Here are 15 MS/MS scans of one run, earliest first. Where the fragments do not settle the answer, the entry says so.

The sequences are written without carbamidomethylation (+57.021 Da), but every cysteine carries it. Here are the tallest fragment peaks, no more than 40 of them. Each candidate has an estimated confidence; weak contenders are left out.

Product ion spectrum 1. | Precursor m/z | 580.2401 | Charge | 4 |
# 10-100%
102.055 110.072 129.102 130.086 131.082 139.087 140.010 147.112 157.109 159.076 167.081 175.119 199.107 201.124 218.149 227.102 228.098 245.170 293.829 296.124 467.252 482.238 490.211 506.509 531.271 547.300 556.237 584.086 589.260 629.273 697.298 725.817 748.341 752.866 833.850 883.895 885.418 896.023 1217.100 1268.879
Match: SAS[Phospho]PEVSEGHENQHGQESEAK as its M+1 isotope
How sure: fairly high, 95%
Chemical formula: C89H138N29O42P | Taxon: Homo sapiens
Ions assigned:
102.06  immonium E
110.07  immonium H
129.10  y1-H2O
130.09  y1-NH3
131.08  a2
147.11  y1
159.08  b2
199.11  internal PE-CO
201.12  y2-NH3
218.15  y2
227.10  internal PE
228.10  b3-H3PO4
556.24  y15³⁺
589.26  y16³⁺
697.30  y12²⁺
725.82  y13²⁺
748.34  y7
833.85  y15²⁺

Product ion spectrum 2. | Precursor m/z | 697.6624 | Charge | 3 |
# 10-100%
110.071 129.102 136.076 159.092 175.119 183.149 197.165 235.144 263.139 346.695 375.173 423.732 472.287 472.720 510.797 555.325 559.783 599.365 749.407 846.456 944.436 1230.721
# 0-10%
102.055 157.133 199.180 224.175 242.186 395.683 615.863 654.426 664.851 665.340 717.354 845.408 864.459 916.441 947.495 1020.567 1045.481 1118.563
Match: KLSSWDQAETPGHT[Phospho]PSLR as its M+1 isotope
How sure: high, 99%
Chemical formula: C87H137N26O32P | Taxon: Homo sapiens
Ions assigned:
102.06  immonium E
110.07  immonium H
159.09  immonium W
175.12  y1
224.18  b2-H2O
242.19  b2
346.70  y6-H3PO4²⁺
395.68  y6²⁺
423.73  y8-H3PO4²⁺
472.29  y4
472.72  y8²⁺
555.33  y5-H3PO4
717.35  b6
749.41  y7-H3PO4
845.41  b7
846.46  y8-H3PO4
944.44  y8
947.50  y9-H3PO4
1045.48  prec²⁺

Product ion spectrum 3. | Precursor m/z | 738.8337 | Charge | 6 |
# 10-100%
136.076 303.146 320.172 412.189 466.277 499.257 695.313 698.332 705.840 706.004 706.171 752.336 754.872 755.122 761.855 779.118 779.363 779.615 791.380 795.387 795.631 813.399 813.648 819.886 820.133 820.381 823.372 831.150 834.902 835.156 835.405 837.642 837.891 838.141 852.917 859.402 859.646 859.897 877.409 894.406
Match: no reliable match

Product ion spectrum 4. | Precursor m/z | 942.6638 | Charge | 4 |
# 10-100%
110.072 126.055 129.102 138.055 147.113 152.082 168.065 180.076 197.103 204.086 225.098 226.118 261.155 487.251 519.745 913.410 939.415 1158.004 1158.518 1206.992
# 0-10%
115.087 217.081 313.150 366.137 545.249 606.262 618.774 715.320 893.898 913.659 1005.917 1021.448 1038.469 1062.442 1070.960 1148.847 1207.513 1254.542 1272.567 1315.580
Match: HSPQSSLSDVSEVSSVEHTQESSVQGSCRS[Phospho]PENK as its M+2 isotope
How sure: low, 60%
Competing matches: HSPQSSLSDVSEVSSVEHTQESSVQGS[Phospho]CRSPENK as its M+2 isotope [very low, 15%]; HSPQSSLSDVSEVSSVEHTQESS[Phospho]VQGSCRSPENK as its M+2 isotope [very low, 5%]; HSPQSSLSDVSEVSSVEHTQES[Phospho]SVQGSCRSPENK as its M+2 isotope [very low, 5%]
The site of the modification is ambiguous.
Taxon: Homo sapiens
Ions assigned for the first candidate:
110.07  immonium H
129.10  y1-H2O
147.11  y1
197.10  a2
217.08  internal SE
225.10  b2
226.12  internal PQ
261.16  y2
313.15  internal SPQ
487.25  y4
519.75  b10²⁺
606.26  b6-H2O
618.77  b12-H2O²⁺
939.42  b9
1005.92  y17²⁺
1021.45  b10-NH3
1206.99  y21²⁺
1315.58  y24-H3PO4²⁺

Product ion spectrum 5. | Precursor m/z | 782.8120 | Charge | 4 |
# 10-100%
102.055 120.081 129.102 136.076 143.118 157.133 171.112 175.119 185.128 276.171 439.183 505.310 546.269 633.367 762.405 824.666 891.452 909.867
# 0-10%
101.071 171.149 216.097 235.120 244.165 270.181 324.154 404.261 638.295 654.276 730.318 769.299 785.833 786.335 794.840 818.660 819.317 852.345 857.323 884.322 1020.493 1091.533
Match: ALFKPPEDS[Phospho]QDDESDS[Phospho]DAEEEQTTKR as its M+1 isotope
How sure: low, 50%
Competing matches: ALFKPPEDSQDDES[Phospho]DS[Phospho]DAEEEQTTKR as its M+1 isotope [very low, 25%]; ALFKPPEDS[Phospho]QDDES[Phospho]DSDAEEEQTTKR as its M+1 isotope [very low, 10%]
The site of the modification is ambiguous.
Taxon: Homo sapiens
Ions assigned for the first candidate:
101.07  immonium Q
102.06  immonium E
120.08  immonium F
157.13  a2
175.12  y1
185.13  b2
276.17  internal FK
324.15  internal PPE
404.26  y3
439.18  internal PPED
505.31  y4
546.27  y9²⁺
633.37  y5
638.30  y11-H3PO4²⁺
762.41  y6
891.45  y7
1020.49  y8
1091.53  y9

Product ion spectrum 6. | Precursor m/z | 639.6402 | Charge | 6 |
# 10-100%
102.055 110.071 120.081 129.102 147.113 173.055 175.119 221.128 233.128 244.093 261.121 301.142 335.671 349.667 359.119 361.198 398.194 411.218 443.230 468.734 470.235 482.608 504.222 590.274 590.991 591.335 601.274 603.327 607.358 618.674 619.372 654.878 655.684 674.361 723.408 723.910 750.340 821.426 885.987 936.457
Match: MSREPPPPYVT[Phospho]PATFET[Phospho]PEVHAGTGVVGNKPRPR as its M+1 isotope
How sure: very low, 25%
Competing matches: MSREPPPPY[Phospho]VT[Phospho]PATFETPEVHAGTGVVGNKPRPR as its M+1 isotope [very low, 15%]; MSREPPPPYVT[Phospho]PAT[Phospho]FETPEVHAGTGVVGNKPRPR as its M+1 isotope [very low, 10%]; MSREPPPPY[Phospho]VTPATFET[Phospho]PEVHAGTGVVGNKPRPR as its M+1 isotope [very low, 5%]
The site of the modification is ambiguous.
Ions assigned for the first candidate:
102.06  immonium E
110.07  immonium H
120.08  immonium F
175.12  y1
301.14  b5²⁺
349.67  b6²⁺
398.19  b7²⁺
470.24  internal SREP
482.61  y14³⁺
504.22  b4
590.99  y17³⁺
601.27  b5
654.88  y13²⁺
723.41  y14²⁺
723.91  y14²⁺+i
885.99  y17²⁺

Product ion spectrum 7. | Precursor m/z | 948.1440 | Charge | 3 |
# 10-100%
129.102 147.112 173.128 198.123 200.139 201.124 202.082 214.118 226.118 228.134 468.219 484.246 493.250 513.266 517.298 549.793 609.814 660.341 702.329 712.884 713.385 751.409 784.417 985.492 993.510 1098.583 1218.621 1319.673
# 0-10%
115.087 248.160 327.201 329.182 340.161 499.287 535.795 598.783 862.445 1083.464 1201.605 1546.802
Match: SIS[Phospho]KDSLASNIVNLTPQNQPHPTATK as its M+1 isotope
How sure: low, 55%
Competing matches: SISKDS[Phospho]LASNIVNLTPQNQPHPTATK as its M+1 isotope [very low, 30%]; SISKDSLAS[Phospho]NIVNLTPQNQPHPTATK as its M+1 isotope [very low, 5%]
The site of the modification is ambiguous.
Taxon: Homo sapiens
Ions assigned for the first candidate:
129.10  y1-H2O
147.11  y1
173.13  a2
198.12  internal PQ-CO
200.14  internal NI-CO
201.12  b2
202.08  internal SN
214.12  internal VN
226.12  internal PQ
228.13  internal NI
248.16  y2
327.20  internal NIV
329.18  internal NLT
340.16  internal PQN
468.22  internal PQNQ
493.25  b10-H3PO4²⁺
499.29  y5-H2O
513.27  b5-H3PO4
517.30  y5
549.79  b11-H3PO4²⁺
598.78  b11²⁺
609.81  y11²⁺
660.34  y12²⁺
702.33  internal PQNQPH
712.88  b14-H3PO4²⁺
713.39  b7-H3PO4
751.41  y7
784.42  b8-H3PO4
862.45  y8-NH3
985.49  b10-H3PO4
993.51  y9
1083.46  b10
1098.58  b11-H3PO4
1201.61  y11-NH3
1218.62  y11
1319.67  y12
1546.80  y14

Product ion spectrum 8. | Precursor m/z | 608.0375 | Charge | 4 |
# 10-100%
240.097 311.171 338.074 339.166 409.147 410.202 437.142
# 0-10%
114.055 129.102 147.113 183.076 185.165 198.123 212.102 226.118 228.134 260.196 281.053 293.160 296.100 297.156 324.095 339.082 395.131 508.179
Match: unassigned

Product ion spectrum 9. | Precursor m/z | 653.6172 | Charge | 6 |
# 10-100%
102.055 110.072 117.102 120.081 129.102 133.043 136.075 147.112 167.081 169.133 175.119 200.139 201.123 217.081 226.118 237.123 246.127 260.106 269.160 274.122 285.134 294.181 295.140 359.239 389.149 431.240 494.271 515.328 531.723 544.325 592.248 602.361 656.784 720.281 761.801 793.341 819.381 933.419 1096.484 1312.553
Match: AKS[Phospho]PQPPVEEEDEHFDDTVVCLDTYNCDLHFK as its M+2 isotope
How sure: fairly high, 90%
Chemical formula: C166H245N42O62PS2 | Taxon: Homo sapiens
Ions assigned:
102.06  immonium E
110.07  immonium H
120.08  immonium F
129.10  y1-H2O
133.04  immonium C(cam)
136.08  immonium Y
147.11  y1
200.14  b2
201.12  internal TV
217.08  internal DT
226.12  internal PQ
246.13  internal CL-CO
260.11  internal VC
269.16  b3-H3PO4
274.12  internal CL
285.13  internal HF
294.18  y2
389.15  internal CLD
431.24  y3
494.27  b5-H3PO4
544.33  y4
592.25  b5
656.78  y10²⁺
793.34  y12²⁺
819.38  y6
933.42  y7
1096.48  y8
1312.55  y10

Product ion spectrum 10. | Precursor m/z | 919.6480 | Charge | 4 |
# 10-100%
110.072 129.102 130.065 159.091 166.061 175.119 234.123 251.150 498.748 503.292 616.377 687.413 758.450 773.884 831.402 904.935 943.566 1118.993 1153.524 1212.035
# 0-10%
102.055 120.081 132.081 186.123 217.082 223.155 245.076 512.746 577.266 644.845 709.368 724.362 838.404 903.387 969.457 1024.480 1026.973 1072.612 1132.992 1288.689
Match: LHKTEDGGWEWS[Phospho]DDEFDEESEEGKAAISQLR as its M+2 isotope
How sure: high, 99%
Chemical formula: C154H226N41O62P | Taxon: Homo sapiens
Ions assigned:
102.06  immonium E
110.07  immonium H
120.08  immonium F
159.09  immonium W
175.12  y1
186.12  internal GK
217.08  internal ES
223.16  a2
245.08  internal ED
251.15  b2
503.29  y4
512.75  b9²⁺
577.27  b10²⁺
616.38  y5
644.85  y12²⁺
687.41  y6
709.37  y13²⁺
724.36  b6
758.45  y7
773.88  y14²⁺
831.40  y15²⁺
838.40  b8
904.94  y16²⁺
943.57  y9
969.46  y17²⁺
1024.48  b9
1026.97  y18²⁺
1072.61  y10
1118.99  y20-H3PO4²⁺
1153.52  b10
1212.04  y21-H3PO4²⁺
1288.69  y12

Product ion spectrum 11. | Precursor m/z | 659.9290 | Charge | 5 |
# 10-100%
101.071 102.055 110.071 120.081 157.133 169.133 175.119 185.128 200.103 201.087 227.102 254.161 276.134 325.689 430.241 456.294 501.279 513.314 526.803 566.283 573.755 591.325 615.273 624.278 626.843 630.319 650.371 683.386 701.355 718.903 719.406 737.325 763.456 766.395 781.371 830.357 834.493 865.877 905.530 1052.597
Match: RPAERSS[Phospho]PGQTPEEGAQALAEFAALHGPALR as its M+1 isotope
How sure: medium, 80%
Competing matches: RPAERS[Phospho]SPGQTPEEGAQALAEFAALHGPALR as its M+1 isotope [very low, 20%]
The site of the modification is ambiguous.
Taxon: Homo sapiens
Ions assigned for the first candidate:
101.07  immonium Q
102.06  immonium E
110.07  immonium H
120.08  immonium F
157.13  internal AL-CO
175.12  y1
185.13  internal AL
200.10  internal AQ
201.09  internal AE
227.10  internal PE
254.16  b2
325.69  y6²⁺
456.29  y4
513.31  y5
526.80  y10²⁺
573.76  b10²⁺
591.33  y11²⁺
615.27  b11-H2O²⁺
624.28  b11²⁺
626.84  y12²⁺
650.37  y6
683.39  y13²⁺
718.90  y14²⁺
719.41  y14²⁺+i
737.33  b13²⁺
763.46  y7
766.40  b7-H3PO4
781.37  b15-H3PO4²⁺
830.36  b15²⁺
834.49  y8
865.88  b16²⁺
905.53  y9
1052.60  y10

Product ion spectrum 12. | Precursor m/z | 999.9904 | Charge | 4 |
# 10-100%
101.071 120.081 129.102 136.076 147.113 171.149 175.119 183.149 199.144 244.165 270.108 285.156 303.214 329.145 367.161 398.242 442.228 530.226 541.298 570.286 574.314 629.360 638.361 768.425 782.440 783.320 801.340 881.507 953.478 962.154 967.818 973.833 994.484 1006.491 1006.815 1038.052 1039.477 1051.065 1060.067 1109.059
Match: VVLGDGVQLPPGDYSTT[Phospho]PGGTLFSTT[Phospho]PGGTRIIYDRK as its M+1 isotope
How sure: very low, 15%
Competing matches: VVLGDGVQLPPGDYS[Phospho]TTPGGTLFSTT[Phospho]PGGTRIIYDRK as its M+1 isotope [very low, 10%]; VVLGDGVQLPPGDYSTT[Phospho]PGGTLFS[Phospho]TTPGGTRIIYDRK as its M+1 isotope [very low, 5%]; VVLGDGVQLPPGDYS[Phospho]TTPGGTLFS[Phospho]TTPGGTRIIYDRK as its M+1 isotope [very low, 5%]
The site of the modification is ambiguous.
Ions assigned for the first candidate:
101.07  immonium Q
120.08  immonium F
129.10  y1-H2O
136.08  immonium Y
147.11  y1
171.15  a2
199.14  b2
270.11  internal PGD
285.16  internal GVQ
303.21  y2
329.15  internal GDGV
367.16  internal PPGD
398.24  internal GVQL
530.23  internal PPGDY
541.30  b6
629.36  y11-H2O²⁺
638.36  y11²⁺
768.43  b8
881.51  b9
1060.07  y20-H3PO4²⁺
1109.06  y20²⁺

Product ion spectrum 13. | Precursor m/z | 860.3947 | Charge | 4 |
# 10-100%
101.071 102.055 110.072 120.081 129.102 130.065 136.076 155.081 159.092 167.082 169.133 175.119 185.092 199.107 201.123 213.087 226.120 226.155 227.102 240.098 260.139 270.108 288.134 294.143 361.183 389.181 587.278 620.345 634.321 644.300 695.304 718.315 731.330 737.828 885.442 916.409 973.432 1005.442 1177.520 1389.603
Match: WTPKS[Phospho]PLDPDSGLLSCTLPN[Deamidated]GFGGQSGPEGER as its M+1 isotope
How sure: fairly high, 90%
Chemical formula: C145H222N39O54PS | Taxon: Homo sapiens
Ions assigned:
101.07  immonium Q
102.06  immonium E
120.08  immonium F
155.08  internal GP
159.09  immonium W
175.12  y1
185.09  internal DP-CO
199.11  internal TP
201.12  internal LS
213.09  internal DP
226.16  internal PK
227.10  internal PE
260.14  a2
270.11  internal PN[Deamidated]G
288.13  b2
294.14  y5²⁺
361.18  y3
587.28  y5
644.30  y6
695.30  y14²⁺
718.32  internal PKS[Phospho]PLD
731.33  y7
737.83  b13²⁺
916.41  y9
973.43  y10
1005.44  b8
1177.52  y12
1389.60  y14

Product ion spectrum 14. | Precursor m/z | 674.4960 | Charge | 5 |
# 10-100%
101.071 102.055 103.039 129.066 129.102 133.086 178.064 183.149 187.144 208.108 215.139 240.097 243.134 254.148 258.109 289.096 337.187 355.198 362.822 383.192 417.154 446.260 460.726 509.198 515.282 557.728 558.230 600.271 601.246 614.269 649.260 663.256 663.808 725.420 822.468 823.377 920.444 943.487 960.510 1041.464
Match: CQQPRT[Phospho]PS[Phospho]PLVLEGTIEQSS[Phospho]PPLS[Phospho]PTTK
How sure: medium, 65%
Competing matches: CQQPRT[Phospho]PS[Phospho]PLVLEGTIEQS[Phospho]SPPLS[Phospho]PTTK [very low, 10%]; CQQPRT[Phospho]PS[Phospho]PLVLEGT[Phospho]IEQSSPPLS[Phospho]PTTK [very low, 10%]
The site of the modification is ambiguous.
Taxon: Homo sapiens
Ions assigned for the first candidate:
101.07  immonium Q
102.06  immonium E
129.10  y1-H2O
289.10  b2
417.15  b3
446.26  y4
460.73  y8²⁺
509.20  b8-H3PO4²⁺
515.28  y5-H3PO4
557.73  b9-H3PO4²⁺
558.23  b9-H3PO4²⁺+i
614.27  b10-H3PO4²⁺
663.26  b10²⁺
663.81  b11-H3PO4²⁺
725.42  y7-H3PO4
822.47  y8-H3PO4
920.44  y8

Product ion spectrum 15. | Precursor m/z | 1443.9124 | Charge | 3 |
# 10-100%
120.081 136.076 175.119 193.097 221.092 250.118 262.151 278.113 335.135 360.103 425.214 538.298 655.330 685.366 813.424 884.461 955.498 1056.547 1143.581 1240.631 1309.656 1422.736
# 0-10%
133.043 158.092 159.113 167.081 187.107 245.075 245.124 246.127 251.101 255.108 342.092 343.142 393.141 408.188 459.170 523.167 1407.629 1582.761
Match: GYNYDEDFEDDDLYGQSVEDDYCIS[Phospho]PSTAAQFIYSR as its M+2 isotope
How sure: fairly high, 85%
Chemical formula: C185H256N43O74PS | Taxon: Homo sapiens
Ions assigned:
120.08  immonium F
133.04  immonium C(cam)
136.08  immonium Y
158.09  y1-NH3
159.11  internal SV-CO
175.12  y1
187.11  internal SV
193.10  a2
221.09  b2
245.08  internal DE
245.12  y2-NH3
250.12  internal YN-CO
251.10  internal YS
262.15  y2
278.11  internal YN
335.14  b3
342.09  internal DED-H2O
360.10  internal DED
393.14  internal NYD
408.19  y3-NH3
425.21  y3
459.17  internal DDDL
523.17  internal YDED
538.30  y4
655.33  y12-H3PO4²⁺
685.37  y5
813.42  y6
884.46  y7
955.50  y8
1056.55  y9
1143.58  y10
1240.63  y11
1309.66  y12-H3PO4
1407.63  y12
1422.74  y13-H3PO4
1582.76  y14-H3PO4

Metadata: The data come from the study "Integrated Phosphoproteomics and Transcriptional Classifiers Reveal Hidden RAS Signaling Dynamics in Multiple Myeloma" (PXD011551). The sample originates from Homo sapiens. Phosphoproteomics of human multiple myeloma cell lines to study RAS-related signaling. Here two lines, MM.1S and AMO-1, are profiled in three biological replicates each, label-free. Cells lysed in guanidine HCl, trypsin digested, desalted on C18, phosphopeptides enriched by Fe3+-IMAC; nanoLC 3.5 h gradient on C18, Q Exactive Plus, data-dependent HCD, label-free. Experimental condition: health: multiple myeloma; strain: AMO-1; extract: phosphopeptide enrichment (Fe3+-IMAC). Enzyme: trypsin. Mass spectrometer Q Exactive Plus, fragmentation HCD.